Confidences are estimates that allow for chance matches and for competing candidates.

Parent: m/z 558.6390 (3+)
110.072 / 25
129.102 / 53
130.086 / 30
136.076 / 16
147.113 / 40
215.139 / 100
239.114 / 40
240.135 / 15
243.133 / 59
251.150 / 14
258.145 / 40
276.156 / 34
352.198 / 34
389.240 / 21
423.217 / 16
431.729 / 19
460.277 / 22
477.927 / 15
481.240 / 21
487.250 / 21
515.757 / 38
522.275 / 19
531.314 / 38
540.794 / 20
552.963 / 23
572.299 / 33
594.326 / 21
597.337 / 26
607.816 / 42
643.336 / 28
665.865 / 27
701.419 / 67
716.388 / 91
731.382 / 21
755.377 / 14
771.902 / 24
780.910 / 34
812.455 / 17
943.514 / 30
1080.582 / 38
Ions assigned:
mz,ion
147.113,y1
276.156,y2
389.240,y3
460.277,y4
531.314,y5
701.419,y7
943.514,y9
1080.582,y10
540.794,y10^2+
597.337,y11^2+
665.865,y12^2+
716.388,y13^2+
477.927,y13^3+
780.910,y14^2+
243.133,b2
481.240,b4
594.326,b5
731.382,b6
423.217,b7^2+
487.250,b8^2+
515.757,b9^2+
572.299,b10^2+
607.816,b11^2+
643.336,b12^2+
129.102,y1-H2O
130.086,y1-NH3
258.145,y2-H2O
812.455,y8-NH3
771.902,y14-H2O^2+
215.139,a2
552.963,precursor-NH3^3+
239.114,int TH
251.150,int HI
352.198,int THI
110.072,imm(H)
Match: LETHIHNQGLAAIEK, probability 0.99
Mods: none; Molecular formula: C73H120N22O23; Monoisotopic mass: 1672.8897 Da; Precursor error: +3.3 ppm; Intensity explained: 94%; Bonds covered: 14 of 14; Protein match: Cullin-1 (CUL1, Q13616); Species: Homo sapiens; Measured neutral mass: 1672.895 Da; Order not fixed by the main ion series: none

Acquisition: The sample analysed here came from Homo sapiens. The peptide ions were fragmented by HCD.